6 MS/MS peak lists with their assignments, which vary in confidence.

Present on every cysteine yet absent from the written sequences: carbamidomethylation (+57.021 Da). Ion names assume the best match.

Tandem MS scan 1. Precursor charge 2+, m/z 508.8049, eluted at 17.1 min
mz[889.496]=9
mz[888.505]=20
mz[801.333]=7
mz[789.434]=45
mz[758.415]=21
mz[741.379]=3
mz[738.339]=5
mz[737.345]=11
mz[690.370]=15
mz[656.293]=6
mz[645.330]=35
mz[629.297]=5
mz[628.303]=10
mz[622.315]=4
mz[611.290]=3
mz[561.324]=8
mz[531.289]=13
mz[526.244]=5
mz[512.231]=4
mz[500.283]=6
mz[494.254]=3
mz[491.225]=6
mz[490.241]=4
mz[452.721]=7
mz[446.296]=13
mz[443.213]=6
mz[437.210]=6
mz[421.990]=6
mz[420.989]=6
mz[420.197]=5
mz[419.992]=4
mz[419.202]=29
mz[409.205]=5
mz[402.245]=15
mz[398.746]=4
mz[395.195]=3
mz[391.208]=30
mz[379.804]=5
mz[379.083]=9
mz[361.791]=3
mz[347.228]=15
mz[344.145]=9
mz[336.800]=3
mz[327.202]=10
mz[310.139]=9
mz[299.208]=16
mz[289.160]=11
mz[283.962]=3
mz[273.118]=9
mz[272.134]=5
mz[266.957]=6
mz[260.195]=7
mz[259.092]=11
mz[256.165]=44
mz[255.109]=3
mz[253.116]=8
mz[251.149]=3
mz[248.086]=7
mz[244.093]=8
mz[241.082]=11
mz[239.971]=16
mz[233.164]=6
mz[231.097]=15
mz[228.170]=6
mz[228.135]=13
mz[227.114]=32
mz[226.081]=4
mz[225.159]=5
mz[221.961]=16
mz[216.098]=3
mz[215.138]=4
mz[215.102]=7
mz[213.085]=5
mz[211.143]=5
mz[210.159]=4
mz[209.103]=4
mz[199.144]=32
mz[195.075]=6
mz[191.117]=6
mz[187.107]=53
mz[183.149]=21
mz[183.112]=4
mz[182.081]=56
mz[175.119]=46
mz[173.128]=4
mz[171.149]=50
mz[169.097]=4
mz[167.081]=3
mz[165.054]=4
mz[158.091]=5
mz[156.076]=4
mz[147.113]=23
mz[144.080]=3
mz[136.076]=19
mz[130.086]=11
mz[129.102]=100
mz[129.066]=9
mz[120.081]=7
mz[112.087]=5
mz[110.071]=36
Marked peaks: 147.11 y1 | 260.20 y2 | 347.23 y3 | 446.30 y4 | 561.32 y5 | 690.37 y6 | 789.43 y7 | 888.51 y8 | 228.17 b2 | 129.10 y1-H2O | 130.09 y1-NH3 | 215.14 y4-NH3 2+ | 210.16 b2-H2O | 211.14 b2-NH3 | 500.28 prec-NH3 2+
Sequence: KVVEDVSLK 90%
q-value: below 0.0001

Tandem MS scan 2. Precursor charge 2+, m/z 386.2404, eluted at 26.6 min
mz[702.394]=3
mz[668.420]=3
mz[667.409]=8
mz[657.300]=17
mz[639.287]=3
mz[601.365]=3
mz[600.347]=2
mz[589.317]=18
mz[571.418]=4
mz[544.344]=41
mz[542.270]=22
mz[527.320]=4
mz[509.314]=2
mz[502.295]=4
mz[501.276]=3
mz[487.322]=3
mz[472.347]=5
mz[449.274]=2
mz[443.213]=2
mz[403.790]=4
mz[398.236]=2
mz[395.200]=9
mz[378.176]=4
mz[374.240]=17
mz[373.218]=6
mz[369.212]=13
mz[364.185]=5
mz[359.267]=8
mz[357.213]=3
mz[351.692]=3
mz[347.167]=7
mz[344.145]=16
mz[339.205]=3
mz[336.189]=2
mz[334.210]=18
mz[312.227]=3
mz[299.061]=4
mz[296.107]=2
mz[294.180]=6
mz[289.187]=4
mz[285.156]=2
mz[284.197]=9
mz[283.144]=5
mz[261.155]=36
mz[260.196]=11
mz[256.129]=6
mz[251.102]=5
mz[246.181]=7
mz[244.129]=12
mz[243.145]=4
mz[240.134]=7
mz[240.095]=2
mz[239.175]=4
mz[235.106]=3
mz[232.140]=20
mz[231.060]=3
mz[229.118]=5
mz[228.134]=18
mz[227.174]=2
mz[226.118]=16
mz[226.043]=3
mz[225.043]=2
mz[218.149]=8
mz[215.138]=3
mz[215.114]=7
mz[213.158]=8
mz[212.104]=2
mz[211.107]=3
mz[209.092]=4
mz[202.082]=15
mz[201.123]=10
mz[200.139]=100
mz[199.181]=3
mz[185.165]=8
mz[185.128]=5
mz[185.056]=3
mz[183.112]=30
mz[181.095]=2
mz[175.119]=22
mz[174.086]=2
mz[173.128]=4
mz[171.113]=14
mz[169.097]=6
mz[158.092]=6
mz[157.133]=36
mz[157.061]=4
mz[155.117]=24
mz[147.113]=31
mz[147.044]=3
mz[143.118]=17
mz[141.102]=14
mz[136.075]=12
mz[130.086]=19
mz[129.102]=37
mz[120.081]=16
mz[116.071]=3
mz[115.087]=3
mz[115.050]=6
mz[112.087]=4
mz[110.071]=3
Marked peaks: 147.11 y1 | 261.16 y2 | 374.24 y3 | 487.32 y4 | 544.34 y5 | 228.13 b2 | 285.16 b3 | 398.24 b4 | 129.10 y1-H2O | 130.09 y1-NH3 | 243.15 y2-H2O | 244.13 y2-NH3 | 357.21 y3-NH3 | 527.32 y5-NH3 | 211.11 b2-NH3 | 200.14 a2 | 284.20 internal-IGL
Sequence: NIGLLNK 90%
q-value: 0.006

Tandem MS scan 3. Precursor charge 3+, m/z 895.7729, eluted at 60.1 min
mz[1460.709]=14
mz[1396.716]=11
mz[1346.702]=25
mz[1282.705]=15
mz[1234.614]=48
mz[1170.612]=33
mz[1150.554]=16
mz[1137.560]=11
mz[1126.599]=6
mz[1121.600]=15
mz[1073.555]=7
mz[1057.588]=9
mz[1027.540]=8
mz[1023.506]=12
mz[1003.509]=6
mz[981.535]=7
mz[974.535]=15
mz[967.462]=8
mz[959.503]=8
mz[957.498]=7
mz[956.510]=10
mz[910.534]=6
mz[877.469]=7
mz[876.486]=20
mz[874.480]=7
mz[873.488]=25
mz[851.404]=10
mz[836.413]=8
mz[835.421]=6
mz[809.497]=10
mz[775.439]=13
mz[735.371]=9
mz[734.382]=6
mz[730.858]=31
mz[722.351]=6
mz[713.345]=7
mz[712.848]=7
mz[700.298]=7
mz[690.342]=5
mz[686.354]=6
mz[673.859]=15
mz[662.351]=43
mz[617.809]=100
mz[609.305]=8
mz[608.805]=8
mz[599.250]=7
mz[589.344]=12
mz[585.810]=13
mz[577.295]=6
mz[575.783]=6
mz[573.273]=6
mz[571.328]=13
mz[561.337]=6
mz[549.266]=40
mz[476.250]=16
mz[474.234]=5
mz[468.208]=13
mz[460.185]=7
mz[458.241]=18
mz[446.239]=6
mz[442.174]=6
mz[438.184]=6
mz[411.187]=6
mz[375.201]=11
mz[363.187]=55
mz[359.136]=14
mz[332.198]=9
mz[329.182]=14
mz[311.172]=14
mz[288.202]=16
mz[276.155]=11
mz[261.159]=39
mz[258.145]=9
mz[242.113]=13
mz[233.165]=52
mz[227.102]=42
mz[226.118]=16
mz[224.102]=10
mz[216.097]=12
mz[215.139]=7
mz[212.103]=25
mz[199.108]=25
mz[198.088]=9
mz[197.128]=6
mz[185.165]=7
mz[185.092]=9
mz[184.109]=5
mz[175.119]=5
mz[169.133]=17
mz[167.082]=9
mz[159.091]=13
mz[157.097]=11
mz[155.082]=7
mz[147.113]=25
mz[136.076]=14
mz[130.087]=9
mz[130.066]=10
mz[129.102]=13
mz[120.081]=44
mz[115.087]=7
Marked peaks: 147.11 y1 | 276.16 y2 | 363.19 y3 | 549.27 y4 | 662.35 y5 | 775.44 y6 | 876.49 y7 | 1137.56 y9 | 1234.61 y10 | 617.81 y10 2+ | 1460.71 y12 | 730.86 y12 2+ | 851.40 y15 2+ | 967.46 y17 2+ | 261.16 b2 | 375.20 b3 | 476.25 b4 | 129.10 y1-H2O | 130.09 y1-NH3 | 258.15 y2-H2O | 130.07 y2-NH3 2+ | 1073.56 y9-CH4SO | 1170.61 y10-CH4SO | 585.81 y10-CH4SO 2+ | 608.81 y10-H2O 2+ | 1396.72 y12-CH4SO | 722.35 y12-NH3 2+ | 458.24 b4-H2O | 571.33 b5-H2O | 734.38 b6-H2O | 735.37 b6-NH3 | 836.41 b7-NH3 | 233.17 a2 | 155.08 internal-GP | 157.10 internal-PS-CO | 167.08 internal-PS-H2O | 184.11 internal-PN-CO | 185.09 internal-PS | 197.13 internal-TL-H2O | 198.09 internal-NT-H2O | 199.11 internal-PE-CO | 212.10 internal-PN | 215.14 internal-TL | 216.10 internal-NT | 224.10 internal-GPS-H2O | 227.10 internal-PE | 242.11 internal-GPS | 311.17 internal-LNT-H2O | 329.18 internal-LNT | 359.14 internal-PNM[+15.9949] | 411.19 internal-PSPE | 460.19 internal-PNM[+15.9949]T | 573.27 internal-PNM[+15.9949]TI | 686.35 internal-PNM[+15.9949]TIL | 120.08 Imm-F | 136.08 Imm-Y | 159.09 Imm-W | 609.31 y10-H2O 2+ 13C
Sequence: FLNTLYTMGPSPEPNM[+15.9949]TILWSEK 99%
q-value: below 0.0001

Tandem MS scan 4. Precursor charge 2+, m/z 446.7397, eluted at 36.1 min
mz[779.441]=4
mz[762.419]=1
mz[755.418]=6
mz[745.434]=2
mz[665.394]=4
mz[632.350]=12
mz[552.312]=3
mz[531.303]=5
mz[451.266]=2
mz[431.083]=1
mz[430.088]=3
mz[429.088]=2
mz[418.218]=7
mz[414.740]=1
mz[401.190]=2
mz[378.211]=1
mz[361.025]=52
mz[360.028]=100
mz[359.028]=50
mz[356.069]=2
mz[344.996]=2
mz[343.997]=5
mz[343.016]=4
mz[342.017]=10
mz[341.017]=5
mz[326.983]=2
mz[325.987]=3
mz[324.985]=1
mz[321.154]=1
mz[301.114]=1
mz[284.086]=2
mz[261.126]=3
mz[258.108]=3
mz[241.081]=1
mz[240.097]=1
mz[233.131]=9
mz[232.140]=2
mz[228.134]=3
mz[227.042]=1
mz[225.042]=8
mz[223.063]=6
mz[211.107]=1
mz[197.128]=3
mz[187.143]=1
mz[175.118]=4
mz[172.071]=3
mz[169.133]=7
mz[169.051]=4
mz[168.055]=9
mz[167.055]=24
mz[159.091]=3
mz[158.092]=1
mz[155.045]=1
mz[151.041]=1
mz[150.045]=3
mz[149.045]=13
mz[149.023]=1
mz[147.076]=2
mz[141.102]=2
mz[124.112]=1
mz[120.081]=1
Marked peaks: 175.12 y1 | 232.14 y2 | 418.22 y3 | 531.30 y4 | 632.35 y5 | 745.43 y6 | 261.13 b2 | 158.09 y1-NH3 | 401.19 y3-NH3 | 197.13 b2-CH4SO | 233.13 a2 | 414.74 prec-CH4SO 2+ | 159.09 Imm-W
Sequence: M[+15.9949]LTIWGR 80%; or M[+15.9949]ITLWGR 5%
These differ only by I and L, which have the same mass.

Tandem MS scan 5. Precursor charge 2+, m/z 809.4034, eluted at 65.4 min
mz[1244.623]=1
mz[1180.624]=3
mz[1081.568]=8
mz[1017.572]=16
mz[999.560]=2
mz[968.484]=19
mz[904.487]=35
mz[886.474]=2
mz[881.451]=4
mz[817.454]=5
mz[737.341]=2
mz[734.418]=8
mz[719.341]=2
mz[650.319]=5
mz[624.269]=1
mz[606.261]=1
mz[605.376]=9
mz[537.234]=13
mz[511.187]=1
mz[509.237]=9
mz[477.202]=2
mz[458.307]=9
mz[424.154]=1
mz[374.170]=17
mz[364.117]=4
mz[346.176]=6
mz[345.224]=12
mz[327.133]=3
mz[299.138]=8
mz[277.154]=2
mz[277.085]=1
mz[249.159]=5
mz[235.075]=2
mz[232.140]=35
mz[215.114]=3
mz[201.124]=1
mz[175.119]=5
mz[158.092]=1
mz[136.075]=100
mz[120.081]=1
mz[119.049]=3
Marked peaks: 175.12 y1 | 232.14 y2 | 345.22 y3 | 458.31 y4 | 605.38 y5 | 734.42 y6 | 881.45 y7 | 968.48 y8 | 1081.57 y9 | 1244.62 y10 | 374.17 b3 | 537.23 b4 | 650.32 b5 | 737.34 b6 | 158.09 y1-NH3 | 215.11 y2-NH3 | 817.45 y7-CH4SO | 904.49 y8-CH4SO | 1017.57 y9-CH4SO | 719.34 b6-H2O | 346.18 a3 | 509.24 a4 | 201.12 internal-LS | 235.08 internal-SM[+15.9949] | 249.16 internal-YL-CO | 277.09 internal-M[+15.9949]E | 277.15 internal-YL | 299.14 internal-YY-CO | 327.13 internal-YY | 364.12 internal-SM[+15.9949]E | 424.15 internal-M[+15.9949]EF | 477.20 internal-LSM[+15.9949]E | 511.19 internal-SM[+15.9949]EF | 120.08 Imm-F | 136.08 Imm-Y
Sequence: [-17.0265]-QVYYLSM[+15.9949]EFLIGR 99%
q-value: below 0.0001

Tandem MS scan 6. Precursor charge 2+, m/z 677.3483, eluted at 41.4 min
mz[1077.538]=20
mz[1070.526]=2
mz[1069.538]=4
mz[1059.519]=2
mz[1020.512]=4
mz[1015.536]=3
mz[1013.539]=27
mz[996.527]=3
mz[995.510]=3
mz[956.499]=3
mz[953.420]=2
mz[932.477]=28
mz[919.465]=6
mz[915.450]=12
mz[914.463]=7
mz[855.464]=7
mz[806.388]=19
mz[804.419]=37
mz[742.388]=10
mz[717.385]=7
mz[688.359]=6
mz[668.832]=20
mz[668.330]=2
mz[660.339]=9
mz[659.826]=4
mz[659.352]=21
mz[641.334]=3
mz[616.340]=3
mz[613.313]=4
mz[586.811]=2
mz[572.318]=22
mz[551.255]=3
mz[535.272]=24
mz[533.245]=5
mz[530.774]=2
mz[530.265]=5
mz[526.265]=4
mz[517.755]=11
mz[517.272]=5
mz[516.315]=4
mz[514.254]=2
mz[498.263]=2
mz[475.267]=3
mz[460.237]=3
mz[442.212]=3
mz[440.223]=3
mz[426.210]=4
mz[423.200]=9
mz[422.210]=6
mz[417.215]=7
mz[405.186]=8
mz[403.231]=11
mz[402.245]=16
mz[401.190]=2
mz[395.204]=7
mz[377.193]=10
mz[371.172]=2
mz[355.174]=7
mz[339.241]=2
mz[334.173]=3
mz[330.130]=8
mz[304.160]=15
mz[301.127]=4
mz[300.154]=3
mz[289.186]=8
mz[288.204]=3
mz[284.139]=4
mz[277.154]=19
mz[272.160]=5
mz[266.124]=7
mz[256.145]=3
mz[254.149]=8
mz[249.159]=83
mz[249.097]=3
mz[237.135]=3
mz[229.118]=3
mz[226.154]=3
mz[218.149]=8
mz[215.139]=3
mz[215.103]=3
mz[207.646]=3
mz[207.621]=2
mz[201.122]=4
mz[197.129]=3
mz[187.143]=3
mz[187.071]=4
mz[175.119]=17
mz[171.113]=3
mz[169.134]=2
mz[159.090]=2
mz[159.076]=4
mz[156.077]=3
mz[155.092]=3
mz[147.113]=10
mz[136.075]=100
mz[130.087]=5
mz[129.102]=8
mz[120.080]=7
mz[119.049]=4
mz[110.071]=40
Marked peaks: 147.11 y1 | 218.15 y2 | 289.19 y3 | 475.27 y4 | 572.32 y5 | 659.35 y6 | 806.39 y7 | 919.47 y8 | 460.24 y8 2+ | 1020.51 y9 | 1077.54 y10 | 277.15 b2 | 334.17 b3 | 129.10 y1-H2O | 130.09 y1-NH3 | 201.12 y2-NH3 | 272.16 y3-NH3 | 641.33 y6-H2O | 742.39 y7-CH4SO | 855.46 y8-CH4SO | 1013.54 y10-CH4SO | 1059.52 y10-H2O | 530.27 y10-H2O 2+ | 586.81 y11-H2O 2+ | 417.22 b4-H2O | 249.16 a2 | 668.83 prec-NH3 2+ | 159.08 internal-GT | 171.11 internal-LG | 187.14 internal-TI-CO | 197.13 internal-TI-H2O | 215.14 internal-TI | 256.15 internal-PW-CO | 284.14 internal-PW | 355.17 internal-PWA | 371.17 internal-SPW | 426.21 internal-PWAA | 136.08 Imm-Y | 159.09 Imm-W
Sequence: YLGTIM[+15.9949]SPWAAK 99%
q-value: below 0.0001

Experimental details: Protease: trypsin. Data were collected with HCD fragmentation on Q Exactive.